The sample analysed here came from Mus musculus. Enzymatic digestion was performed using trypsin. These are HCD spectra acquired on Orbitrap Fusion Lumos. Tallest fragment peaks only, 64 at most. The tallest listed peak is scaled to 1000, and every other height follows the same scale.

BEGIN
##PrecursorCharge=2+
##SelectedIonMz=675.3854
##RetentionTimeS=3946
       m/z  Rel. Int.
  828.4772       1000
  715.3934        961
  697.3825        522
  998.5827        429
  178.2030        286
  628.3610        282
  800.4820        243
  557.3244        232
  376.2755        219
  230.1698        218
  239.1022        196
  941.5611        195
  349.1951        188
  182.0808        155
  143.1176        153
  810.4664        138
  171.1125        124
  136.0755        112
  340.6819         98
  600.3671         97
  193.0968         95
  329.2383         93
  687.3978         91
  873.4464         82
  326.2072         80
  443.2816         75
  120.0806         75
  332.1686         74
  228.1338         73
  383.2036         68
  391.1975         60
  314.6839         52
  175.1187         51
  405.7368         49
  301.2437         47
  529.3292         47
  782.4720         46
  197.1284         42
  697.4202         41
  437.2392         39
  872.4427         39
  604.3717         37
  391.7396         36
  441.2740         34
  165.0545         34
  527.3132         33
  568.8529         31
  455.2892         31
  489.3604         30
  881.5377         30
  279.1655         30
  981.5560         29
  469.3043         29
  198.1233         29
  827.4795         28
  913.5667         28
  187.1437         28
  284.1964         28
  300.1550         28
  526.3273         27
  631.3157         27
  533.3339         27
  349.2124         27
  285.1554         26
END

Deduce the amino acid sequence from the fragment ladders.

The precursor has m/z 675.3854 and charge 2+, which gives a neutral mass of 1348.756 Da.

Stepping through the b ions from the N-terminus, beginning from a proton (1.007):
b1 329.2383: +328.2310 = V with the terminal +229.16
b2 443.2816: +114.0433 = N
b3 557.3244: +114.0428 = N
b4 628.3610: +71.0366 = A
b5 715.3934: +87.0324 = S
b6 828.4772: +113.0838 = L/I
b7 941.5611: +113.0839 = L/I
b8 998.5827: +57.0216 = G
Interval from the last b ion to the full peptide (MH+ less H2O): 333.17 = a stretch of undetermined residues

Sequence with mass gaps: [TMT6plex]-VNNASLLG[gap 333.17]. L is written for L/I.

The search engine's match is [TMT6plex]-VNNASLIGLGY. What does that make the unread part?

333.17: LGY, 333.169 by calculation
Whole peptide: calculated 1348.755 Da, measured 1348.756.

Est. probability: 99%
Peak labels: 136.0755 (Y immonium), 143.1176 (int IG-CO), 171.1125 (int IG), 182.0808 (y1), 228.1338 (int GLG), 230.1698 (intact tag), 239.1022 (y2), 284.1964 (int LIG), 301.2437 (a1), 329.2383 (b1), 391.1975 (y4-H2O), 443.2816 (b2), 529.3292 (a3), 557.3244 (b3), 600.3671 (a4), 628.3610 (b4), 687.3978 (a5), 697.3825 (b5-H2O), 715.3934 (b5), 800.4820 (a6), 810.4664 (b6-H2O), 828.4772 (b6), 913.5667 (a7), 941.5611 (b7), 981.5560 (b8-NH3), 998.5827 (b8)